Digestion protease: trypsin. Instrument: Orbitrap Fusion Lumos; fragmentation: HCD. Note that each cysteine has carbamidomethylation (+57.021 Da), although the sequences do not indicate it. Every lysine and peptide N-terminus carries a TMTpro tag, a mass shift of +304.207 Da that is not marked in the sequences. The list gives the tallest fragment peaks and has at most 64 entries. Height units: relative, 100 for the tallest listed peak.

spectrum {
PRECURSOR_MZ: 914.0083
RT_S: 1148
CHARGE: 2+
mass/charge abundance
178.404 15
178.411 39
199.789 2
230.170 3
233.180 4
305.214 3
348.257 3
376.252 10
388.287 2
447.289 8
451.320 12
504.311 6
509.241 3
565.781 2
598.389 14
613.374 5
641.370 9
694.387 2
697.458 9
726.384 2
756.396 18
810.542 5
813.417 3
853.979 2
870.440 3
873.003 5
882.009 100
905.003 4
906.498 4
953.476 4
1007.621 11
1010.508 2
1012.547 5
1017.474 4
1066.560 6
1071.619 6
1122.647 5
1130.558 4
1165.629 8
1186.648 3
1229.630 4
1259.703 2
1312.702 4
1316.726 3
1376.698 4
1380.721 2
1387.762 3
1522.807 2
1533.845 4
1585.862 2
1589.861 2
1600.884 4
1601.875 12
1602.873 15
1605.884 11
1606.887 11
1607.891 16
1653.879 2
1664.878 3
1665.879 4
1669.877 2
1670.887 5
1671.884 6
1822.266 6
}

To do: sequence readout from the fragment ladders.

Precursor record: m/z 914.0083 | charge 2+ | neutral mass 1826.002 Da.

Starting from water plus a proton (19.018), the y series reads from the C-terminus:
y1 451.320: +432.302 = K(+304.21)
y2 598.389: +147.069 = F
y3 697.458: +99.069 = V
y4 810.542: +113.084 = L/I
y? 1071.619: +261.077 = tentatively C(+57.02) + T, or M(+15.99) + N, order unknown
y? 1186.648: +115.029 = D
y? 1380.721: +194.073 = tentatively G + H, order unknown
Intact peptide (MH+) less the final y ion: 446.29 = maybe A + A, after taking off the terminal +304.21

Stepping through the b ions from the N-terminus, beginning from a proton (1.007):
b1 376.252: +375.245 = A with the terminal +304.21
b2 447.289: +71.037 = A
b3 504.311: +57.022 = G
b4 641.370: +137.059 = H
b5 756.396: +115.026 = D
b6 813.417: +57.021 = G
b7 870.440: +57.023 = G
b8 1017.474: +147.034 = M(+15.99)
b9 1130.558: +113.084 = L/I
b10 1229.630: +99.072 = V
b11 1376.698: +147.068 = F
Step from the final b ion to the whole peptide (MH+ - H2O): 432.30 = K(+304.21)

The matching sequence is AAGHDGGM[Oxidation]IVFK, which has a calculated mass of 1826.001 Da. The mass differences alone cannot distinguish L from I.

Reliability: 99%
Identified fragments:
m/z 451.320: y1
m/z 598.389: y2
m/z 697.458: y3
m/z 810.542: y4
m/z 1071.619: y7
m/z 1186.648: y8
m/z 1380.721: y10
m/z 726.384: y11 2+
m/z 376.252: b1
m/z 447.289: b2
m/z 504.311: b3
m/z 641.370: b4
m/z 756.396: b5
m/z 813.417: b6
m/z 870.440: b7
m/z 1017.474: b8
m/z 509.241: b8 2+
m/z 1130.558: b9
m/z 565.781: b9 2+
m/z 1229.630: b10
m/z 1376.698: b11
m/z 1007.621: y7-CH4SO
m/z 1122.647: y8-CH4SO
m/z 1259.703: y9-CH4SO
m/z 1316.726: y10-CH4SO
m/z 1387.762: y11-CH4SO
m/z 694.387: y11-CH4SO 2+
m/z 953.476: b8-CH4SO
m/z 1066.560: b9-CH4SO
m/z 1165.629: b10-CH4SO
m/z 1312.702: b11-CH4SO
m/z 348.257: a1
m/z 613.374: a4
m/z 882.009: prec-CH4SO 2+
m/z 905.003: prec-H2O 2+
m/z 305.214: tag ion